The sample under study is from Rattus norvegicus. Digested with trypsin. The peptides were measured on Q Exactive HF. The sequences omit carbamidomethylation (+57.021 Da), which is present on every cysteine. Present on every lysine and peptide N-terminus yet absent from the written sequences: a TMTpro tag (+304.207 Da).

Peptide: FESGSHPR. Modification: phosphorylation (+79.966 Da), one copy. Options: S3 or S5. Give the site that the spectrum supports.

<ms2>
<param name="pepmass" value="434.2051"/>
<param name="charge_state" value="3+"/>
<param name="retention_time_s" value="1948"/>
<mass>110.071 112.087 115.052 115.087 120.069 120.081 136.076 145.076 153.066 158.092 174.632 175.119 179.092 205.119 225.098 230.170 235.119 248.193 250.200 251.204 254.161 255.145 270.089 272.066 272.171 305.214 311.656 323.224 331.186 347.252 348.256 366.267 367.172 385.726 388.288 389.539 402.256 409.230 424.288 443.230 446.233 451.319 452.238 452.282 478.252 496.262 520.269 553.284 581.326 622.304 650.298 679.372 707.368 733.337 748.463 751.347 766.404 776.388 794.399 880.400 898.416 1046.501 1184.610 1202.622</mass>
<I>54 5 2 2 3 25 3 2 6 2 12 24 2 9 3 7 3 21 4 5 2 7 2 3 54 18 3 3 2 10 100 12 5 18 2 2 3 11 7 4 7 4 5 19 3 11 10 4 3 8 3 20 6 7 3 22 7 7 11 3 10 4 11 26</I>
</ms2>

On the basis of y4 at 496.262 and y5 at 553.284, the site that fits is S3, not S5. The location is S3: FES(ph)GSHPR.

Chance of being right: 99%
Ions assigned:
175.12: y1 +R
272.17: y2 +P
409.23: y3 +H
205.12: y3++
496.26: y4 +S
553.28: y5 +G
452.28: b1 +F
581.33: b2 +E
158.09: y1-NH3
254.16: y2-H2O
255.15: y2-NH3
478.25: y4-H2O
622.30: y6-H3PO4
311.66: y6-H3PO4++
751.35: y7-H3PO4
707.37: b4-H3PO4
794.40: b5-H3PO4
424.29: a1
225.10: int(SH)
235.12: int(HP)
110.07: H immonium
112.09: R-NH3 immonium
120.08: F immonium
305.21: tag ion